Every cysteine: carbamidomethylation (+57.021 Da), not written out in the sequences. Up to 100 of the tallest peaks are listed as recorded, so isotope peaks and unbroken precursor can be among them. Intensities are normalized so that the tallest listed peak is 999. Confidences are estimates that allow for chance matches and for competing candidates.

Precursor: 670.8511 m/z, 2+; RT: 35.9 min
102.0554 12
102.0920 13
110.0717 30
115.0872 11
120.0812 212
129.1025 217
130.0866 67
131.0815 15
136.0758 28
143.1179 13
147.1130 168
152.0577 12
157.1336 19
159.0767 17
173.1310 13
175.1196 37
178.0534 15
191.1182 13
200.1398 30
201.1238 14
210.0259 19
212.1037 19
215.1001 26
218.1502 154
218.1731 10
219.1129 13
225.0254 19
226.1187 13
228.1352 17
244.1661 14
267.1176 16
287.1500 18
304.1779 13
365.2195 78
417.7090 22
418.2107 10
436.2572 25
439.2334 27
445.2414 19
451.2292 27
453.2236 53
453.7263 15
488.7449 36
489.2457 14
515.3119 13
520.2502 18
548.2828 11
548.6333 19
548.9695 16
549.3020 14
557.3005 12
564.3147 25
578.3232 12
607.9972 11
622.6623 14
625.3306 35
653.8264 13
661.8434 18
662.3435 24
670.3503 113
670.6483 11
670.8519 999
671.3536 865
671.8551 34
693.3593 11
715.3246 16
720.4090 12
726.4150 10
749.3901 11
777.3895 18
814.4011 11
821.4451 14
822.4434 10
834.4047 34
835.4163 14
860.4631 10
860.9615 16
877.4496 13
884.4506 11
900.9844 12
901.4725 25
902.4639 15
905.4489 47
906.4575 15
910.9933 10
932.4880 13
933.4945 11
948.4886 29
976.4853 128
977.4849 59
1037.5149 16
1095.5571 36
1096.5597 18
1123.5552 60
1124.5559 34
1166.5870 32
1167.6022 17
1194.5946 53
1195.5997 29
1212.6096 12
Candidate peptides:
#1 FRSETGVGAAFAK: 0.99
Elemental formula: C60H93N17O18
Monoisotopic mass: 1339.6884 Da
Error: -0.6 ppm
Intensity explained: 81%
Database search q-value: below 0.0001
Organism: Ectocarpus siliculosus
Measured neutral mass: 1339.688 Da
Ion assignments:
mz,ion
102.0554,immonium E
120.0812,immonium F
129.1025,y(1)-H2O
130.0866,y(1)-NH3
131.0815,int. TG-CO
147.1130,y(1)
159.0767,int. TG
191.1182,int. AF-CO
200.1398,y(2)-H2O
201.1238,y(2)-NH3
218.1502,y(2)
219.1129,int. AF
228.1352,int. VGA
287.1500,b(2)-NH3
304.1779,b(2)
365.2195,y(3)
417.7090,b(8)++
418.2107,b(8)++ M+1
436.2572,y(4)
453.2236,b(9)++
453.7263,b(9)++ M+1
488.7449,b(10)++
489.2457,b(10)++ M+1
520.2502,b(4)
564.3147,y(6)
661.8434,precursor-H2O++
662.3435,precursor-NH3++
670.8519,precursor++
671.3536,precursor++ M+1
671.8551,precursor++ M+2
720.4090,y(8)
749.3901,a(7)
777.3895,b(7)
821.4451,y(9)
822.4434,y(9) M+1
834.4047,b(8)
877.4496,a(9)
905.4489,b(9)
906.4575,b(9) M+1
932.4880,y(10)-H2O
933.4945,y(10)-H2O M+1
948.4886,a(10)
976.4853,b(10)
977.4849,b(10) M+1
1037.5149,y(11)
1095.5571,a(11)
1096.5597,a(11) M+1
1123.5552,b(11)
1124.5559,b(11) M+1
1194.5946,b(12)
1195.5997,b(12) M+1

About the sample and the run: The analysed material came from Ectocarpus siliculosus. Proteolysis was carried out with trypsin. Instrument and fragmentation method: Q Exactive HF-X, HCD.